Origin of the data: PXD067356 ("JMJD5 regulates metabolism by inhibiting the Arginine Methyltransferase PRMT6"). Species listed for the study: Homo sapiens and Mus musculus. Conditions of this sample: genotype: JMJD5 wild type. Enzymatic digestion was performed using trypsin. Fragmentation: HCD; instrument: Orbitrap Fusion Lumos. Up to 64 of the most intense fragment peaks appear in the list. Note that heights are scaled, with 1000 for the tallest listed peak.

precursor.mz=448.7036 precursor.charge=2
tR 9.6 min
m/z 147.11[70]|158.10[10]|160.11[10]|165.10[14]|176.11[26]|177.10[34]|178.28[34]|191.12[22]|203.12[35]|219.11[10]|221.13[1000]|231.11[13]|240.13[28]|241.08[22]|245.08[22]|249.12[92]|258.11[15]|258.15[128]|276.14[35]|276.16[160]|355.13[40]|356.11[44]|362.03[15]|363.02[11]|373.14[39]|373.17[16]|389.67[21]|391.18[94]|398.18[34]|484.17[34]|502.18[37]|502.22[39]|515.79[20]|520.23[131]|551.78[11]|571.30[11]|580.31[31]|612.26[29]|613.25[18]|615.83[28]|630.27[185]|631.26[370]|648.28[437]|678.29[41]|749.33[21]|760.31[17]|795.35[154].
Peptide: TFQEDEK (0.99)
PTMs: none
Molecular formula: C38H57N9O16
Monoisotopic mass: 895.3923 Da
Cleavages seen: 6 of 6
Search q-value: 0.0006
Protein match: Centrosomal protein of 192 kDa (CEP192, Q8TEP8)
Protein positions: 749-755
Protein's organism: Homo sapiens
Neutral mass: 895.393 Da
Peak identities:
  221.13 a2
  648.28 y5
  631.26 y5-NH3
  630.27 y5-H2O
  276.16 y2
  795.35 y6
  520.23 y4
  258.15 y2-H2O
  391.18 y3
  249.12 b2
  147.11 y1
  355.13 internal-QED-H2O
  502.22 y4-H2O
  373.14 internal-QED
  502.18 internal-QEDE
  276.14 internal-FQ
  398.18 y6²⁺
  245.08 internal-ED
  389.67 y6-NH3²⁺
  373.17 y3-H2O
  258.11 internal-QE
  231.11 b2-H2O